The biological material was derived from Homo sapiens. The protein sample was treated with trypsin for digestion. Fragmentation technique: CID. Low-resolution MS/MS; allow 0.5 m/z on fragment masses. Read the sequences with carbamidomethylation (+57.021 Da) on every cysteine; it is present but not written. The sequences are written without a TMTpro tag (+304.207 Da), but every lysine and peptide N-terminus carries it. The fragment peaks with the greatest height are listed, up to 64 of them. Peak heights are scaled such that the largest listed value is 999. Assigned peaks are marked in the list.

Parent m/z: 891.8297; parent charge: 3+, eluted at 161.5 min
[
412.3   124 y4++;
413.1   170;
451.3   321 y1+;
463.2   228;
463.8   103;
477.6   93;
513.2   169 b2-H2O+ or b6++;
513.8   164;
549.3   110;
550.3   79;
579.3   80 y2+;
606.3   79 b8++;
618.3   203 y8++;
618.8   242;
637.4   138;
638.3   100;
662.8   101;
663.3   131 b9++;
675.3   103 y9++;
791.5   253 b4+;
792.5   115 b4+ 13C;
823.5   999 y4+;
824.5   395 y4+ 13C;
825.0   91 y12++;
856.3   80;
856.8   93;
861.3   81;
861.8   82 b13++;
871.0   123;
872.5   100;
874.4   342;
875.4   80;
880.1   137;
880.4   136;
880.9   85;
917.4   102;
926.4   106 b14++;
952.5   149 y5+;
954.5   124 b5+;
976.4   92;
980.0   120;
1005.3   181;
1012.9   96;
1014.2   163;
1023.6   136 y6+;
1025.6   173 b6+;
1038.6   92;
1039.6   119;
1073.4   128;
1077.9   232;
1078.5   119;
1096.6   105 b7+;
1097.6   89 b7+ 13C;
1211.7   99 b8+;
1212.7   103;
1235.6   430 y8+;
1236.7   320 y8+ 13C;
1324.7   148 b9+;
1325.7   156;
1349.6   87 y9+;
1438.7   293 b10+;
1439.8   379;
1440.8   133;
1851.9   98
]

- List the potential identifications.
  LLLFYAADLNPDAEPFQK (confidence 0.99)